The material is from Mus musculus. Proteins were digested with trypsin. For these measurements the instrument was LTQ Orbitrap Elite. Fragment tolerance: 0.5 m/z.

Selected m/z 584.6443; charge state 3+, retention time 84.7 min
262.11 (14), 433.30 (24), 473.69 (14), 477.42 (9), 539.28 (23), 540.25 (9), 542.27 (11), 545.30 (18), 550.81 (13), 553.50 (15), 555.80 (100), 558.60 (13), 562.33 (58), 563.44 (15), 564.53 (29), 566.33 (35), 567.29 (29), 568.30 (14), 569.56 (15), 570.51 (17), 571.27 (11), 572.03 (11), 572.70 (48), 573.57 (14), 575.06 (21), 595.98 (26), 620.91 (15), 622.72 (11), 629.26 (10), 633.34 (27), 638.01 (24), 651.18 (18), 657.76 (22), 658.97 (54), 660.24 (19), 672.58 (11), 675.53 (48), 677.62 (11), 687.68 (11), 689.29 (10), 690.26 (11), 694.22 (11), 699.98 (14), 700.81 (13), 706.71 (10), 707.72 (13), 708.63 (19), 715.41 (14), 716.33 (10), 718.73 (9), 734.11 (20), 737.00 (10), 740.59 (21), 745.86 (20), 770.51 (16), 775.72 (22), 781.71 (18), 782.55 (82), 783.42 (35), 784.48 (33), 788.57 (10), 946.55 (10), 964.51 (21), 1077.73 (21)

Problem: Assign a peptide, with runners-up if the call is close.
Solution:
* LASADIETYLLEK[Carbamyl]SR - probable, 90%

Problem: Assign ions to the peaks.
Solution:
mz,ion
562.33,y4
675.53,y5
595.98,b11++
433.30,y3
539.28,b10++
964.51,b9
745.86,b13++
545.30,y4-NH3
770.51,y6-H2O
563.44,y4 13C
262.11,y2
788.57,y6

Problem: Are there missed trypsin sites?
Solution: No.

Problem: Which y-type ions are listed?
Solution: y2, y3, y4, y5 and y6.

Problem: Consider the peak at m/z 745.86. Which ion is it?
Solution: m/z 745.86: b13++, the first 13 residues (LASADIETYLLEK), charge 2+.